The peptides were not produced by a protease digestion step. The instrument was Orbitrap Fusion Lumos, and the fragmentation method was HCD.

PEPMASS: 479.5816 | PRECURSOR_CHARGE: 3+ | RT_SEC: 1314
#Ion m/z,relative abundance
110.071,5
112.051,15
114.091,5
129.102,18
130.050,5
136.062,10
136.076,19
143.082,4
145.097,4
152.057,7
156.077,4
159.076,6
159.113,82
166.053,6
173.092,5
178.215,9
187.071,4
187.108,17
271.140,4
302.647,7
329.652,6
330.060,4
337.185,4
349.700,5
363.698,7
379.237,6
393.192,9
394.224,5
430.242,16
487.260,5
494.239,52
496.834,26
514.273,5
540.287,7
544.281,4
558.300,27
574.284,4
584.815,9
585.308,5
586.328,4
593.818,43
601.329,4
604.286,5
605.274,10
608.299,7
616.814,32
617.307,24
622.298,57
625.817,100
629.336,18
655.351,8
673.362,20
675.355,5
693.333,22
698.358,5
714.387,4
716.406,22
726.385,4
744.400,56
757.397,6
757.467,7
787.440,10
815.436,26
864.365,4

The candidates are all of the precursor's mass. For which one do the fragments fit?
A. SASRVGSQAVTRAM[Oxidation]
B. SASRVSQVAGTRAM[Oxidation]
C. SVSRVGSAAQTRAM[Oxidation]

C: SVSRVGSAAQTRAM[Oxidation].

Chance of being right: 0.99
Peak annotations:
| m/z | ion |
|---|---|
| 625.817 | y12++ |
| 159.113 | a2 |
| 622.298 | y5 |
| 744.400 | b8 |
| 494.239 | y4 |
| 593.818 | y12-CH4SO++ |
| 616.814 | y12-H2O++ |
| 558.300 | y5-CH4SO |
| 815.436 | b9 |
| 617.307 | y12-NH3++ |
| 693.333 | y6 |
| 716.406 | a8 |
| 673.362 | b7 |
| 629.336 | y6-CH4SO |
| 187.108 | b2 |
| 430.242 | b4 |
| 787.440 | a9 |
| 605.274 | y5-NH3 |
| 393.192 | y3 |
| 655.351 | b7-H2O |
| 363.698 | b8-H2O++ |
| 302.647 | y5-H2O++ |
| 159.076 | internal SA |
| 166.053 | y1 |
| 173.092 | y2-CH4SO |
| 675.355 | y13++ |
| 604.286 | y5-H2O |
| 586.328 | b6 |
| 271.140 | internal AAQ |
| 143.082 | internal AA |
| 726.385 | b8-H2O |
| 337.185 | b7++ |